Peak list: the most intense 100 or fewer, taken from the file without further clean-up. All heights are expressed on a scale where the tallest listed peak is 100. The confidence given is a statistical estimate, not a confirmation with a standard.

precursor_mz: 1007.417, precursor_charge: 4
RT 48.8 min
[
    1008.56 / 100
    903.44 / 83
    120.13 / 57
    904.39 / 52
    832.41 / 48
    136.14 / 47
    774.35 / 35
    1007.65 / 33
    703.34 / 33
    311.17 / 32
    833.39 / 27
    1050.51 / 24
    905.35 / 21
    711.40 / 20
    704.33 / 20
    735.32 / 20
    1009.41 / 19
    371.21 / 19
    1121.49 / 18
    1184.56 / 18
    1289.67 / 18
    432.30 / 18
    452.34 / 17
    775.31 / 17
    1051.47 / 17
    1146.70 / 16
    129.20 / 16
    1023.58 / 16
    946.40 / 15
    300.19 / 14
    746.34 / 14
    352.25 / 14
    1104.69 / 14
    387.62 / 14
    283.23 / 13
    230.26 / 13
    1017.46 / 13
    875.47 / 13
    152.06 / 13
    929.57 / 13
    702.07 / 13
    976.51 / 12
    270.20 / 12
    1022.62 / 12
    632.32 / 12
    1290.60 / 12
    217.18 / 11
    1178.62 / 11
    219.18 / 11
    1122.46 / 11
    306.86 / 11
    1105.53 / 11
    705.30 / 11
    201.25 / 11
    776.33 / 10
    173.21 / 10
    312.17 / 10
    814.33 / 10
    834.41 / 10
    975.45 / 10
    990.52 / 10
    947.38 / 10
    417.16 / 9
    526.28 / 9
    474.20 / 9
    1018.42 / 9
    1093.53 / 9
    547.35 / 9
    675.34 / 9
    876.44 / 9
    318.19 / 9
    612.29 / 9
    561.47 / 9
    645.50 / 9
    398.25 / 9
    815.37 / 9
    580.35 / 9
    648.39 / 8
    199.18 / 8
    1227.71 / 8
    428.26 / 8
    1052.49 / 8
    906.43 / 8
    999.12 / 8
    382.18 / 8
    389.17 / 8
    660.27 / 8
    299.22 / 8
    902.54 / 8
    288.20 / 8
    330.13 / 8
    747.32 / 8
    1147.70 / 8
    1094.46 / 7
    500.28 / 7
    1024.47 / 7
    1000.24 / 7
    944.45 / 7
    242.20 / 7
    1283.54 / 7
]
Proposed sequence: RVDTC(+57.02)AAEFATDTAYM(+15.99)YSTYEEEC(+57.02)EANPSTDREK
Confidence: very high
PTMs: carbamidomethylation on C5, oxidation on M16 and carbamidomethylation on C24
Elemental formula: C166H248N44O67S3
Monoisotopic mass: 4025.6514 Da
Backbone bonds with an ion: 15 of 33
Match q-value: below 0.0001
Protein match: Carbamoyl phosphate synthase large chain (carB, P63737)
Protein's organism: Escherichia coli
Neutral mass: 4025.639 Da
Residues whose order the peaks leave open: R1-D3, T4-C5, T11-M16, Y17-E25, R32-K34
Peak assignments: 120.13 (imm. F), 136.14 (imm. Y), 352.25 (b6 2+), 371.21 (b3), 432.30 (y3), 452.34 (b8 2+), 547.35 (y4), 561.47 (b10 2+), 632.32 (b5), 648.39 (y5), 675.34 (a6), 703.34 (b6), 704.33 (b6 iso1), 735.32 (y6), 746.34 (a7 or b14-H2O 2+), 774.35 (b7), 775.31 (b7 iso1), 832.41 (y7), 833.39 (y7 iso1), 903.44 (b8), 904.39 (b8 iso1), 946.40 (y8), 947.38 (y8 iso1), 1017.46 (y9), 1018.42 (y9 iso1), 1050.51 (b9), 1051.47 (b9 iso1), 1093.53 (a10), 1104.69 (y18 2+), 1121.49 (b10), 1122.46 (b10 iso1)

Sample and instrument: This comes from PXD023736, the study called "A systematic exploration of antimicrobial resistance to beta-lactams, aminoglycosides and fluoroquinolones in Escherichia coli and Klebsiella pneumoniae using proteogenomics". The origin of the sample is Escherichia coli. The digest was prepared with trypsin. The mass spectrometer used was Orbitrap Fusion Lumos, with HCD as the fragmentation method. Fragments were measured at unit resolution, so match them within 0.5 m/z.